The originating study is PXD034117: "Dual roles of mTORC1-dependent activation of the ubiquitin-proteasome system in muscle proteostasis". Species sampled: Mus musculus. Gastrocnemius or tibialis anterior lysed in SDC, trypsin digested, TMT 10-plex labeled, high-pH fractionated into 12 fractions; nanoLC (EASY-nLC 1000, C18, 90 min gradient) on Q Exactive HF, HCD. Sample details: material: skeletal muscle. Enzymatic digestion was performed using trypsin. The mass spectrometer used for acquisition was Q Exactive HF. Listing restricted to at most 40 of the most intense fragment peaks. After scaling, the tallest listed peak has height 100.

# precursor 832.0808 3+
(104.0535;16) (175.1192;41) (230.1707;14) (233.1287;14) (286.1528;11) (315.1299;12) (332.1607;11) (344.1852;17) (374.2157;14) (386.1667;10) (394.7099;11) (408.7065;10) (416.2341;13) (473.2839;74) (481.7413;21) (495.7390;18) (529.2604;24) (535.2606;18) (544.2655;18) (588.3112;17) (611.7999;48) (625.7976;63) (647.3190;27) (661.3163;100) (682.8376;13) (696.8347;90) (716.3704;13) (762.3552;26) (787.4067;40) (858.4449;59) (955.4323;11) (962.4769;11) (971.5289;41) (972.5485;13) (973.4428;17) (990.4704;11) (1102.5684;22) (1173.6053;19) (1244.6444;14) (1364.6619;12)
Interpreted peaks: 175.1192 y1 +R, 374.2157 y3 +AQ, 473.2839 y4 +V, 588.3112 y5 +D, 716.3704 y6 +Q, 787.4067 y7 +A, 858.4449 y8 +A, 971.5289 y9 +L, 1102.5684 y10 +M, 1173.6053 y11 +A, 1244.6444 y12 +A, 416.2341 b2 +(tmt)-AD, 344.1852 b4²⁺ +RD, 408.7065 b5²⁺ +E, 990.4704 b7 +SS, 495.7390 b7²⁺, 544.2655 b8²⁺ +P, 625.7976 b9²⁺ +Y, 661.3163 b10²⁺ +A, 696.8347 b11²⁺ +A, 762.3552 b12²⁺ +M, 286.1528 y2-NH3, 973.4428 b7-NH3, 535.2606 b8-H2O²⁺, 962.4769 a7, 315.1299 int AQD, 332.1607 int PYA, 386.1667 int AAQD, 647.3190 int PYAAML, 104.0535 imm M, 230.1707 tag ion
Top candidate: (tmt)-ADRDESSPYAAMLAAQDVAQR - 0.99
Monoisotopic mass: 2493.2121 Da
Precursor error: +3.4 ppm
Residues whose order the peaks leave open: A1-D2, R3-D4, A19-Q20